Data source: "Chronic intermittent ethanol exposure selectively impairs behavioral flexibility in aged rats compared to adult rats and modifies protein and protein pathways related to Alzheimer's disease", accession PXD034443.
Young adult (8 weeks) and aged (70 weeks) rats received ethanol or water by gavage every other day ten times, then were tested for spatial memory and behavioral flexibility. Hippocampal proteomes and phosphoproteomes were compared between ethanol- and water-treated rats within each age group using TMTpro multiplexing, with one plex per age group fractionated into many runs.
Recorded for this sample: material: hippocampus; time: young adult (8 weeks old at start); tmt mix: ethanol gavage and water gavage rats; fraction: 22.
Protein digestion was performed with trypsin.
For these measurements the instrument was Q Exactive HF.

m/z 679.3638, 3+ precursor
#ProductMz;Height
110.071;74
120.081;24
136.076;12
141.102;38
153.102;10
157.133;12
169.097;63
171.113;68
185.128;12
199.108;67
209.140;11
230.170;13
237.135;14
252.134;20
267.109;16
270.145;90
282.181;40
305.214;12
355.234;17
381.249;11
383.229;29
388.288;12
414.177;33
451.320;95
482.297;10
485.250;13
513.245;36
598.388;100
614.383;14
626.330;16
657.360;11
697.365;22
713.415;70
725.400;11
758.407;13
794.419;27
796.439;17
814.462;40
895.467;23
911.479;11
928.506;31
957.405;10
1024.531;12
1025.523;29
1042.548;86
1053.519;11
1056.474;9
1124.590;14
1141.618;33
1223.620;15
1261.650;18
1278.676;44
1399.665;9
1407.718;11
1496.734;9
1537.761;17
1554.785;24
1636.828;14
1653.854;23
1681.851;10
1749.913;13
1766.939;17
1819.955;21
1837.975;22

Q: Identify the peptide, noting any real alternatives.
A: TPALVFEHVNNTDFK[+304.2071] (99%)

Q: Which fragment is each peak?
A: 451.320 y1 | 598.388 y2 | 713.415 y3 | 814.462 y4 | 928.506 y5 | 1042.548 y6 | 1141.618 y7 | 1278.676 y8 | 1407.718 y9 | 1554.785 y10 | 1653.854 y11 | 1766.939 y12 | 1837.975 y13 | 199.108 b2 | 270.145 b3 | 383.229 b4 | 482.297 b5 | 758.407 b7 | 895.467 b8 | 911.479 y5-NH3 | 1024.531 y6-H2O | 1025.523 y6-NH3 | 1124.590 y7-NH3 | 1261.650 y8-NH3 | 1537.761 y10-NH3 | 1636.828 y11-NH3 | 1749.913 y12-NH3 | 1819.955 y13-H2O | 252.134 b3-H2O | 171.113 a2 | 355.234 a4 | 141.102 internal PA-CO | 157.133 internal AL-CO | 169.097 internal PA | 185.128 internal AL | 209.140 internal HV-CO | 237.135 internal HV | 267.109 internal EH | 282.181 internal PAL | 381.249 internal PALV | 414.177 internal FEH | 513.245 internal VFEH | 657.360 internal PALVFE | 110.071 imm. H | 120.081 imm. F | 305.214 intact tag

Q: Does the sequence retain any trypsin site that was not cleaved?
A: Zero missed sites.

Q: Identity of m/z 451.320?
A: The signal at m/z 451.320 corresponds to y1, namely the last residue (K), charge 1+.

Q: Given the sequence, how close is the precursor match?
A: The error is -0.2 ppm relative to the theoretical m/z of 679.3639.

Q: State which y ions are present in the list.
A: y1, y2, y3, y4, y5, y6, y7, y8, y9, y10, y11, y12 and y13.